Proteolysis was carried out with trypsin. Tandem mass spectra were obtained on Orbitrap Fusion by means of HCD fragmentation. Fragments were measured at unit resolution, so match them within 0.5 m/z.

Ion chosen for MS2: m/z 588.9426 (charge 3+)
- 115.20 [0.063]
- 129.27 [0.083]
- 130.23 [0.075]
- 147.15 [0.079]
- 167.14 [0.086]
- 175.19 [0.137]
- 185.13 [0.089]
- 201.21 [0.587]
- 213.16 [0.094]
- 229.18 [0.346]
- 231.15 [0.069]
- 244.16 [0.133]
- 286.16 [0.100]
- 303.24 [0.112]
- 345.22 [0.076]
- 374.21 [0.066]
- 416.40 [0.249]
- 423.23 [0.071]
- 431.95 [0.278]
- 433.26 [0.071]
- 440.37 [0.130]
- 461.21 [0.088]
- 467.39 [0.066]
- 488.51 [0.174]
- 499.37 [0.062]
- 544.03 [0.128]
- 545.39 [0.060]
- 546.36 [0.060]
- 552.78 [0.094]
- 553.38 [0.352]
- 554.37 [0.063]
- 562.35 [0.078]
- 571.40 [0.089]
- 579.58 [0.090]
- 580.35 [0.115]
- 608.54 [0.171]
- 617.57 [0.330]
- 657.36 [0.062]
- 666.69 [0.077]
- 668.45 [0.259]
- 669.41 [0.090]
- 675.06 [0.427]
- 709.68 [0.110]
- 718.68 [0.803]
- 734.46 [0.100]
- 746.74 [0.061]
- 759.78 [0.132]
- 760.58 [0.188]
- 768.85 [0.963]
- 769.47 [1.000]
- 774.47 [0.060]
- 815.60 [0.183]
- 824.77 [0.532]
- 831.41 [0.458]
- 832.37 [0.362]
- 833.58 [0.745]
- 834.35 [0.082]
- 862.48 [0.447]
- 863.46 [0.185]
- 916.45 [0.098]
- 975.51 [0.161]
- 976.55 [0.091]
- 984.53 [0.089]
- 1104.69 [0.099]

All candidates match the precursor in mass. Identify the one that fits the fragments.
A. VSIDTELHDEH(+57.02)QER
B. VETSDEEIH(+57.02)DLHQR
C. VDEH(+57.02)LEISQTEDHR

Option B.

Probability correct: 90%
Assigned peaks: 115.20: b2^2 | 175.19: y1 | 201.21: a2 | 229.18: b2 | 286.16: y2-NH3 | 303.24: y2 | 423.23: y3-NH3 | 431.95: y6^2 | 440.37: y3 | 488.51: y7^2 | 544.03: y8-H2O^2 | 552.78: y8^2 | 553.38: y4 | 554.37: y4 M+1 | 608.54: y9-H2O^2 | 617.57: y9^2 | 668.45: y5 | 669.41: y5 M+1 | 675.06: y10^2 | 718.68: y11^2 | 768.85: y12^2 | 833.58: y13^2 | 862.48: y6 | 863.46: y6 M+1 | 975.51: y7 | 976.55: y7 M+1 | 1104.69: y8